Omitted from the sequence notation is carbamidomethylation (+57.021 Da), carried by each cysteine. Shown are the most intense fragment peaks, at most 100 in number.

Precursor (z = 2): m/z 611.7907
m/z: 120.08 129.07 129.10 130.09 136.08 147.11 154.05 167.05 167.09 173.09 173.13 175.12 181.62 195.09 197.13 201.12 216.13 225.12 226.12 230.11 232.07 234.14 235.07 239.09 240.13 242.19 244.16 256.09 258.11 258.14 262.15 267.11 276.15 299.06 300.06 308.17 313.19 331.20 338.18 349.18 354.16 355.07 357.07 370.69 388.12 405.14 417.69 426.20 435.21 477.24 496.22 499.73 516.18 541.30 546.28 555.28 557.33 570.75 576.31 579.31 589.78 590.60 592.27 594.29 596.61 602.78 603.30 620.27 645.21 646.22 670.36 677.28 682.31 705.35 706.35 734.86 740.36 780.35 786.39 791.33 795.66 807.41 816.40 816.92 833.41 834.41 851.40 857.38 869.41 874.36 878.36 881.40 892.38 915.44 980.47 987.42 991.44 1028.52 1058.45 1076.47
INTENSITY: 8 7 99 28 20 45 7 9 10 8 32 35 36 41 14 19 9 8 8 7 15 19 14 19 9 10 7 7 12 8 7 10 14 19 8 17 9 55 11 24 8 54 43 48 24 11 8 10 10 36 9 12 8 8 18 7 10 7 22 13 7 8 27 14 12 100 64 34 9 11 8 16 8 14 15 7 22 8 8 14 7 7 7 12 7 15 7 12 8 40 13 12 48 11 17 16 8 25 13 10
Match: (-17.03)-QLEEHGGGTPSK (99%)
Modifications: cyclisation to pyroglutamate on the N-terminus
Chemical formula: C51H79N15O20
Monoisotopic mass: 1221.5626 Da
Explained intensity: 44%
Backbone bonds with an ion: 9 of 11
Order not fixed by the main ion series: Q1-L2
Ion assignments:
y1	147.11
y2	234.14
y3	331.20
y6	546.28
y7	603.30
y8	740.36
y8^2+	370.69
y9	869.41
y9^2+	435.21
y10^2+	499.73
b2	225.12
b3	354.16
b5	620.27
b6	677.28
b8	791.33
b9	892.38
b11	1076.47
y1-H2O	129.10
y1-NH3	130.09
y2-H2O	216.13
y3-H2O	313.19
y9-H2O	851.40
y9-H2O^2+	426.20
b9-H2O	874.36
b11-H2O	1058.45
a2	197.13
a5	592.27
precursor-H2O^2+	602.78

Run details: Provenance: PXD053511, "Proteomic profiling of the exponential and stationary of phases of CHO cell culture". The sample was sourced from Cricetulus griseus. Recorded for this sample: strain: CHO-K1GS (non-antibody producing); material: cell pellet; medium: CD FortiCHO with 4 mM L-glutamine; treatment: cycloheximide before harvest; dose: 100 µg/ml for 5 min; time: 96 h (exponential phase). Enzyme used for proteolysis: trypsin. Instrument = Orbitrap Eclipse; fragmentation = HCD.